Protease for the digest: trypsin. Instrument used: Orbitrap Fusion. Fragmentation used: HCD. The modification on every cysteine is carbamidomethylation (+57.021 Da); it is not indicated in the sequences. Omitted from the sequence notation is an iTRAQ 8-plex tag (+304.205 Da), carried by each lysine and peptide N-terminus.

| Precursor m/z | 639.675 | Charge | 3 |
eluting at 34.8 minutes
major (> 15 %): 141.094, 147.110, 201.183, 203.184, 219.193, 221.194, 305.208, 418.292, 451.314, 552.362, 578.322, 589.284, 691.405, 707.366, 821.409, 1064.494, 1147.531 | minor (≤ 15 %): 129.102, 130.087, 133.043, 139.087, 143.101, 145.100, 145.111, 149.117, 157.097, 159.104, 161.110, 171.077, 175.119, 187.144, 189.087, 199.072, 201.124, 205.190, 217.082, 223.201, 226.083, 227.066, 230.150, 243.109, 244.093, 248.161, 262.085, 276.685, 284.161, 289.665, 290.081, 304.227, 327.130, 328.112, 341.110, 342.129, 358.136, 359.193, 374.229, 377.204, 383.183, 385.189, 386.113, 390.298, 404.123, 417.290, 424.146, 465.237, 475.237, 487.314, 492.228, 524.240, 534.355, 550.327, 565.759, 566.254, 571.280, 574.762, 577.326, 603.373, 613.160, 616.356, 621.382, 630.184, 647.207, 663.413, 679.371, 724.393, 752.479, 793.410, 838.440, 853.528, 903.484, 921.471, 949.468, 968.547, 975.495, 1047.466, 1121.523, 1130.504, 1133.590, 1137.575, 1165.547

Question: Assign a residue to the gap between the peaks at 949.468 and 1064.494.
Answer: Difference 115.026, in line with aspartate (D) (residue mass 115.027).

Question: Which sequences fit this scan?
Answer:
#1 ICENQDTISTK (almost certain, 99%)

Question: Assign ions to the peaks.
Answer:
  133.043 imm C(cam)
  171.077 int. ST-18
  189.087 int. ST
  199.072 int. DT-18
  201.124 int. IS
  217.082 int. DT
  226.083 int. EN-18
  243.109 int. NQ
  244.093 int. EN
  262.085 int. CE-28
  276.685 y2^2
  290.081 int. CE
  358.136 int. NQD
  386.113 int. CEN-18
  390.298 a1
  404.123 int. CEN
  418.292 b1
  451.314 y1
  534.355 y2-18
  550.327 a2
  552.362 y2
  578.322 b2
  621.382 y3-18
  679.371 a3
  707.366 b3
  752.479 y4
  793.410 a4
  821.409 b4
  853.528 y5
  921.471 a5
  949.468 b5
  968.547 y6
  1047.466 b6-17
  1064.494 b6
  1147.531 b7-18
  1165.547 b7

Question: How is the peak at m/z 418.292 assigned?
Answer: The ion b1 gives the peak at m/z 418.292; it corresponds to the first residue (I), charge 1+.